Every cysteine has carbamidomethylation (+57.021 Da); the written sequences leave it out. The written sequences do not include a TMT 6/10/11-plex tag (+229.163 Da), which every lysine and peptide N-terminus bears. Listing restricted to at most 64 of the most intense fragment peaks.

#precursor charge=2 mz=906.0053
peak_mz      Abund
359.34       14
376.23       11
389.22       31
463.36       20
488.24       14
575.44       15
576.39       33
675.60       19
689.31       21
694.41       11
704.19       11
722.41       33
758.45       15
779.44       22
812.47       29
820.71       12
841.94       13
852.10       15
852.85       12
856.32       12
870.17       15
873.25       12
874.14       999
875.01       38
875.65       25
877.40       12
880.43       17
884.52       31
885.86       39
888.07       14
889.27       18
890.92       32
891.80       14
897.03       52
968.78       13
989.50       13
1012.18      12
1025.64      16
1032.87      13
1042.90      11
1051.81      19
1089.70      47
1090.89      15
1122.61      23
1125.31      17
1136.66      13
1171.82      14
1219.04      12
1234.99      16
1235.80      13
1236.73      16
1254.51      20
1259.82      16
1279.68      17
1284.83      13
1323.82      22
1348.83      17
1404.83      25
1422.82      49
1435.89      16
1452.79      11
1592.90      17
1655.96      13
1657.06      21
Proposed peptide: EESFGPIM[+15.9949]VISK [fairly high]
Modified residues: oxidation on M8
Formula: C76[13C]8H137N15[15N]2O24S
Explained intensity: 10%
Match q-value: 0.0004
Protein match: Mitochondrial 10-formyltetrahydrofolate dehydrogenase (Aldh1l2, Q8K009)
Protein positions: 824-835
Protein's organism: Mus musculus
Stretches of unproven order: E1-E2, S3-F4, P6-V9, I10-K12
Annotated peaks: y3 at 576.39 | b4 at 722.41 | b5 at 779.44 | precursor-H2O 2+ at 897.03 | y8 at 1089.70 | y8 iso1 at 1090.89 | y10 at 1323.82

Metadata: The sample was prepared from Mus musculus. Biotinylated probe pulldowns from NIH3T3 cell lysates; on-bead reduction, alkylation and trypsin digestion; C18 stage-tip desalting; TMT6/TMT10 labelling or label-free; Orbitrap Eclipse with real-time search and Q Exactive HF. Conditions of this sample: strain: NIH3T3; material: cell lysate; extract: biotinylated 20(S)-hydroxycholesterol probe pulldown; method: TMT10plex labelling, real-time search. Proteins were digested with trypsin. Precursors were fragmented using CID. Fragment m/z values are accurate only to about 0.5.